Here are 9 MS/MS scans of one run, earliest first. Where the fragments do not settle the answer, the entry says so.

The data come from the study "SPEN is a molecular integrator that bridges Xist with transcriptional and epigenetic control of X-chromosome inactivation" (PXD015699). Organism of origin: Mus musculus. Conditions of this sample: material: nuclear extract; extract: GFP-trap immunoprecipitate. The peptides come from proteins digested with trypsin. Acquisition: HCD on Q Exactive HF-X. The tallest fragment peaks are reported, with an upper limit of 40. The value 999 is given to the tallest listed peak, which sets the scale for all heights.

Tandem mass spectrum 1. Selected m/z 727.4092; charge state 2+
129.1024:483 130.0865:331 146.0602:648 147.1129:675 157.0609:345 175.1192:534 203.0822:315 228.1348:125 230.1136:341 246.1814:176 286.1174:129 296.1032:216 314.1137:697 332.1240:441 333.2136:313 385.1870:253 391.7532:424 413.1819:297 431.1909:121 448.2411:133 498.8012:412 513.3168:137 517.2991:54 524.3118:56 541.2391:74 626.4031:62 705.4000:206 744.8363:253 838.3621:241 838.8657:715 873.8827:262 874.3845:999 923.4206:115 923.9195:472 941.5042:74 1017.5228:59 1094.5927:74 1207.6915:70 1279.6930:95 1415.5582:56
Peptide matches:
1. TQIDVDRIPLQR - 99%
Assignments: y1 at 175.1192, b2 at 230.1136, y6²⁺ at 391.7532, y8²⁺ at 498.8012, y4 at 513.3168, y5 at 626.4031, b8 at 941.5042, y9-NH3 at 1094.5927, b11 at 1279.6930

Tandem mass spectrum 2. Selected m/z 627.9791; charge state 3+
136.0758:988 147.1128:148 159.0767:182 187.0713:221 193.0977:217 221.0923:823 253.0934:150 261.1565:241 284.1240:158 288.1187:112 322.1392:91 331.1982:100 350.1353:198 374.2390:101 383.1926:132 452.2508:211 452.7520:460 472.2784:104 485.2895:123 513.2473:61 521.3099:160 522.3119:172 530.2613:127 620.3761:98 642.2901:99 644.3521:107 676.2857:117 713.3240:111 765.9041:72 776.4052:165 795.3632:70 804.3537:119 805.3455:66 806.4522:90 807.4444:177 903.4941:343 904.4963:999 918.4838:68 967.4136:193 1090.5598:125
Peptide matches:
1. HDLFEAPEDKDLPVEK - 90%
Assignments: y1 at 147.1128, b2 at 253.0934, y4 at 472.2784, b4 at 513.2473, b5 at 642.2901, b6 at 713.3240
Probably mixed in: YGEPGEVFINK, 2+, precursor 626.81. Ions: b2 at 221.0923, y2 at 261.1565, b3 at 350.1353, y3 at 374.2390, y4 at 521.3099, y5 at 620.3761, y8 at 903.4941

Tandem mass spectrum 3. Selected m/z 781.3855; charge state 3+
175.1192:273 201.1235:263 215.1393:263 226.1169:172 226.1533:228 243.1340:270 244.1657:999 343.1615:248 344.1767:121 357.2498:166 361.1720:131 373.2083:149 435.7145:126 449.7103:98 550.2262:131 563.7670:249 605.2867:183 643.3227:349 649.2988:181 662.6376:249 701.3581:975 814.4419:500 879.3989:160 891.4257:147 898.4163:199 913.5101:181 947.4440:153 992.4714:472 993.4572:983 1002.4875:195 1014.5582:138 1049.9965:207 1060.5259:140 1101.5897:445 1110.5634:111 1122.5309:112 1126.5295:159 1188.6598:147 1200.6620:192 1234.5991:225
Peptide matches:
1. VEDFNRHLDTLTEHYDIPK - 90%
Assignments: a2 at 201.1235, y2-H2O at 226.1533, y2 at 244.1657, y3 at 357.2498, b7²⁺ at 449.7103, b9²⁺ at 563.7670, b10-H2O²⁺ at 605.2867, b7 at 898.4163, b16²⁺ at 993.4572, y8 at 1002.4875, b17²⁺ at 1049.9965, b9 at 1126.5295
Probably mixed in: SSSVVSTVLPGPSSTR, 2+, precursor 780.91. Ions: y1 at 175.1192, b4 at 361.1720, y7 at 701.3581, y8 at 814.4419, y9 at 913.5101, y10 at 1014.5582, y11 at 1101.5897, y12 at 1200.6620

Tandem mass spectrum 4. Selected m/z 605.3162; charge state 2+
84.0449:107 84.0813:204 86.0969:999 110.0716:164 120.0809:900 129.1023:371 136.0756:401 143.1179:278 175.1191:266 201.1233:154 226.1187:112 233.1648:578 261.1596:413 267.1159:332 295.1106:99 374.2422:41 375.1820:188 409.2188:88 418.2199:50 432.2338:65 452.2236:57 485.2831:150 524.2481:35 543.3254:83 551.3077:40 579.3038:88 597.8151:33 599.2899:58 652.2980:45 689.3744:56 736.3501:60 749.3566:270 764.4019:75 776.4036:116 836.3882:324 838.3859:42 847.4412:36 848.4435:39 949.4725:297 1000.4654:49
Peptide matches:
1. FLISPQDYAR - 99%
Assignments: Imm-Q-NH3 at 84.0449, Imm-L/I at 86.0969, Imm-F at 120.0809, Imm-Y at 136.0756, y1 at 175.1191, int(IS) at 201.1233, int(PQ) at 226.1187, a2 at 233.1648, b2 at 261.1596, b3 at 374.2422, y6²⁺ at 375.1820, y3 at 409.2188, y4 at 524.2481, y5 at 652.2980, y6 at 749.3566, y7 at 836.3882, y8 at 949.4725
Probably mixed in: MYITCAEYTHFYGGR, 3+, precursor 604.60. Ions: b2 at 295.1106, y4 at 452.2236, y5 at 599.2899, y6 at 736.3501, y8 at 1000.4654

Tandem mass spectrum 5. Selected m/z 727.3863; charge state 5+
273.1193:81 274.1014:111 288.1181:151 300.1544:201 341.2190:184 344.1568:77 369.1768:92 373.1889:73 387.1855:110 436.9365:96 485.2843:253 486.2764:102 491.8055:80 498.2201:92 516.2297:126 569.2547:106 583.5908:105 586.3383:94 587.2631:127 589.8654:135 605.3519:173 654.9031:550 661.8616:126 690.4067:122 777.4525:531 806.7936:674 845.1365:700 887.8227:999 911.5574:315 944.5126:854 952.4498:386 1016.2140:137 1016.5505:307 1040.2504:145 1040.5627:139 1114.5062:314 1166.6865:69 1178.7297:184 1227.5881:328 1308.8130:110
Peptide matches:
1. LGESEASQGIEDSPFQHSPLSKPIVRPAAGSLLSK - 60%
Assignments: int(SQG) at 273.1193, int(GES) at 274.1014, int(SEA) at 288.1181, b3 at 300.1544, int(ASQG) at 344.1568, b4-H2O at 369.1768, int(PFQ) at 373.1889, b4 at 387.1855, y13³⁺ at 436.9365, b5-H2O at 498.2201, b5 at 516.2297, b6-H2O at 569.2547, b6 at 587.2631, y13²⁺ at 654.9031, y22³⁺ at 777.4525, y25³⁺ at 887.8227, y27³⁺ at 944.5126, y29³⁺ at 1016.2140, y29³⁺ M+1 at 1016.5505, y13 at 1308.8130

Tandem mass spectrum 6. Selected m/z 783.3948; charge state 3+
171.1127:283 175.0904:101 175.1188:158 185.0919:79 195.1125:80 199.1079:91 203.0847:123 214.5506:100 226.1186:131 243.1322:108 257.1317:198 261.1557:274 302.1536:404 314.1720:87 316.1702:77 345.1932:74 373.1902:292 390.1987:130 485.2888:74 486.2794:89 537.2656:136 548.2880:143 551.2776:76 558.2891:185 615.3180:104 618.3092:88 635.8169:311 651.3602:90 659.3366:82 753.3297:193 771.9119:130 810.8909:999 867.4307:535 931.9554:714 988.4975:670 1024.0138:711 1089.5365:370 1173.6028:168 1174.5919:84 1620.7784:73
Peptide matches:
1. GLMALELPQRWGKDSEFEGGK - 99%
Assignments: b2 at 171.1127, int(MA-CO) at 175.0904, int(MA) at 203.0847, int(PQ) at 226.1186, int(LE) at 243.1322, y3 at 261.1557, b3 at 302.1536, int(ALE) at 314.1720, int(LMA) at 316.1702, a4 at 345.1932, b4 at 373.1902, y4 at 390.1987, b5 at 486.2794, y5 at 537.2656, b6 at 615.3180, y14²⁺ at 810.8909, y15²⁺ at 867.4307, y16²⁺ at 931.9554, y17²⁺ at 988.4975, y18²⁺ at 1024.0138, y19²⁺ at 1089.5365, prec²⁺ at 1174.5919, y14 at 1620.7784

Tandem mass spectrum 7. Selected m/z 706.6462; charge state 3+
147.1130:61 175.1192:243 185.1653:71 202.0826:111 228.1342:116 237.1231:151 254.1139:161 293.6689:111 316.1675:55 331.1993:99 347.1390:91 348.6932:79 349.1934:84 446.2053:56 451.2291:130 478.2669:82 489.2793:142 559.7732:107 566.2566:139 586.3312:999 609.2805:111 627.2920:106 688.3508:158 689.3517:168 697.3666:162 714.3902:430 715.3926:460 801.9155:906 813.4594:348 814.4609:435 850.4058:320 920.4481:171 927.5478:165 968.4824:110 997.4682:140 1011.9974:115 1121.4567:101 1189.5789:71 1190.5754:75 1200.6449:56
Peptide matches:
1. HSMLGTYSDEFGNLDFER - 90%
Assignments: y1 at 175.1192, y3 at 451.2291, y4 at 566.2566, b6-H2O at 609.2805, b6 at 627.2920, y7 at 850.4058, y8 at 997.4682, b10 at 1121.4567

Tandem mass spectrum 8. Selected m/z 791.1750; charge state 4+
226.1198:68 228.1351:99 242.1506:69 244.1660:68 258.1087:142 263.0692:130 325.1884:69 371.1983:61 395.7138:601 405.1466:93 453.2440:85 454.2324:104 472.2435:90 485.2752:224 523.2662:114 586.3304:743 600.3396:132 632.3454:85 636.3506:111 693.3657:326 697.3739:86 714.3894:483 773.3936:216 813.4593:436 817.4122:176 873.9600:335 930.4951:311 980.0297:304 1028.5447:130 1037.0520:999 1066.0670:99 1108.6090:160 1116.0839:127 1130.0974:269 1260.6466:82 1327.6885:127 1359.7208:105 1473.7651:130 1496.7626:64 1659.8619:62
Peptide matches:
1. IGEATKPDGTVEQIGHILVNWLPGLNAYR - 99%
Assignments: int(LN) at 228.1351, int(QI) at 242.1506, int(EQ) at 258.1087, b4 at 371.1983, y7²⁺ at 395.7138, int(PGLNA) at 453.2440, b5-H2O at 454.2324, b5 at 472.2435, y4 at 523.2662, b6 at 600.3396, y5 at 636.3506, y6 at 693.3657, y7-NH3 at 773.3936, b16²⁺ at 817.4122, b17²⁺ at 873.9600, b18²⁺ at 930.4951, b19²⁺ at 980.0297, b20-NH3²⁺ at 1028.5447, b20²⁺ at 1037.0520, b21²⁺ at 1130.0974, b15 at 1496.7626

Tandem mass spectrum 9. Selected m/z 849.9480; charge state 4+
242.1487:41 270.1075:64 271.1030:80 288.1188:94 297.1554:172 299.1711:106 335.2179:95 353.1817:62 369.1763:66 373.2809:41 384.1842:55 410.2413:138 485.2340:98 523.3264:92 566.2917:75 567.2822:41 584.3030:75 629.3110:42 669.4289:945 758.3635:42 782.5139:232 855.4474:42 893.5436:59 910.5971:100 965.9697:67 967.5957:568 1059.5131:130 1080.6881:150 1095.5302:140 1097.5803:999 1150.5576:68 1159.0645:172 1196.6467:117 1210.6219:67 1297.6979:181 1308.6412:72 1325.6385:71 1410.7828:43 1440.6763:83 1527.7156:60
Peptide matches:
1. ADTVNQILHAFDDSKEYVAAQLGQLPAQLLK - 90%
Assignments: int(QI) at 242.1487, b3-H2O at 270.1075, b3 at 288.1188, int(PAQ) at 297.1554, int(QLG) at 299.1711, y6²⁺ at 335.2179, b4-H2O at 369.1763, y3 at 373.2809, int(QLPA) at 410.2413, int(PAQLL) at 523.3264, y6 at 669.4289, y7 at 782.5139, b8 at 855.4474, y8-NH3 at 893.5436, y9 at 967.5957, b19²⁺ at 1059.5131, y10 at 1080.6881, b21-NH3²⁺ at 1150.5576, b21²⁺ at 1159.0645, b11 at 1210.6219, b12 at 1325.6385, b13 at 1440.6763, b14 at 1527.7156